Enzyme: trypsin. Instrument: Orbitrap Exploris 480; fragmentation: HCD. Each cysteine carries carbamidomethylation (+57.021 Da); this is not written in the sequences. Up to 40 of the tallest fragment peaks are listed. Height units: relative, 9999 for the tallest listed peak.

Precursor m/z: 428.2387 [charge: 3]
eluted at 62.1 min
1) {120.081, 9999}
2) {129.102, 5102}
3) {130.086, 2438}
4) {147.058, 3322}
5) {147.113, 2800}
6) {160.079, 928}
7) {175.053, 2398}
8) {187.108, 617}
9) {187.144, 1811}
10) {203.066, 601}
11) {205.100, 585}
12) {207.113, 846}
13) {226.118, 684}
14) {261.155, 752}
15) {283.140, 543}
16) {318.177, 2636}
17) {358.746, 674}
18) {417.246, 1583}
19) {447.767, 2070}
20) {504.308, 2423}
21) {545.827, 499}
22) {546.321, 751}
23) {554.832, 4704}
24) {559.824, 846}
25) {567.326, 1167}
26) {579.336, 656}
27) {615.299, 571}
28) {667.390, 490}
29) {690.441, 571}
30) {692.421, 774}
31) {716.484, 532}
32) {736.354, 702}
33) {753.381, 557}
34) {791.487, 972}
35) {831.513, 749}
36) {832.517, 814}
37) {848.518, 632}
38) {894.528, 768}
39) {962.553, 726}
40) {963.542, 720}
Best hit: [Carbamyl]-MTIARHLVGNK (0.90)
Calculated monoisotopic mass: 1281.6976 Da
Share of listed intensity explained: 56%
Observed mass: 1281.694 Da
Fragment annotation: y1-18 = 129.10 | y1-17 = 130.09 | a1 = 147.06 | y1 = 147.11 | b1 = 175.05 | y2 = 261.16 | y3 = 318.18 | y4 = 417.25 | y8^2 = 447.77 | y9^2 = 504.31 | y10-18^2 = 545.83 | y10-17^2 = 546.32 | y10^2 = 554.83 | y6 = 667.39 | b6-17 = 736.35 | b6 = 753.38 | y8 = 894.53